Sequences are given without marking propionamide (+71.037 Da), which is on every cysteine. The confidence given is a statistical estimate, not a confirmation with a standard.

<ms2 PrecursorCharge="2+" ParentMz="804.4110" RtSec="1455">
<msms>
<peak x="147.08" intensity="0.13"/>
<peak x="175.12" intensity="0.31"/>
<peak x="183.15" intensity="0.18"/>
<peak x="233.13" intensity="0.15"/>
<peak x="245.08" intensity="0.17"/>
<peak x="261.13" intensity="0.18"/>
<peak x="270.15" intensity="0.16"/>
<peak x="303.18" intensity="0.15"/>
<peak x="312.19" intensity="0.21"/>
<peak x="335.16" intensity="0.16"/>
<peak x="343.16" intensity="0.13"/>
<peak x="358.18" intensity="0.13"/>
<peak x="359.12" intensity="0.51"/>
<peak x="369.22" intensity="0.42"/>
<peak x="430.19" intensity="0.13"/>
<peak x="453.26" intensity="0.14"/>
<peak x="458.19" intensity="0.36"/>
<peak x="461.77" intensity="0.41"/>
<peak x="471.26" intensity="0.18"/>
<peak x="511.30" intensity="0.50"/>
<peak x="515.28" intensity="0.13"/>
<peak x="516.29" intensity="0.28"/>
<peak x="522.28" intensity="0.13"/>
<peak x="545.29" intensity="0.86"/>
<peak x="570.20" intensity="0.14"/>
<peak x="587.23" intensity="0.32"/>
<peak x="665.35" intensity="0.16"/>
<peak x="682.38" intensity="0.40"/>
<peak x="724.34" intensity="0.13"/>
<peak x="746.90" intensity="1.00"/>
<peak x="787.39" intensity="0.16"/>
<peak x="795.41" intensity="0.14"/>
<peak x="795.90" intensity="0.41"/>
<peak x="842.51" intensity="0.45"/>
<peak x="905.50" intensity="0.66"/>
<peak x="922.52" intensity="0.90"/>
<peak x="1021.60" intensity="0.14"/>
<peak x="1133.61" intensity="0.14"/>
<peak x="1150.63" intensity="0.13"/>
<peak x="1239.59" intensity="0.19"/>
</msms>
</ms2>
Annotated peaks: 175.12 [y1]; 245.08 [b2]; 343.16 [internal ENV]; 359.12 [b3]; 369.22 [y3]; 430.19 [a4]; 453.26 [y9-NH3++]; 458.19 [b4]; 461.77 [y9++]; 511.30 [y10++]; 570.20 [b5-NH3]; 587.23 [b5]; 682.38 [y13++]; 746.90 [y14++]; 795.41 [parent-H2O++]; 795.90 [parent-NH3++]; 905.50 [y9-NH3]; 922.52 [y9]; 1021.60 [y10]; 1133.61 [y11-NH3]; 1150.63 [y11]; 1239.59 [b12]
Leading candidate: DENVEVPSVGGRPPR
Conf.: 0.99
Not ruled out: none in contention
Modifications: none | Intensity explained: 66% | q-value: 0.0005 | Observed mass: 1606.807 Da | Stretches of unproven order: P7-R12

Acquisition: Peptides were produced with trypsin as the protease. Acquisition was done on Q Exactive.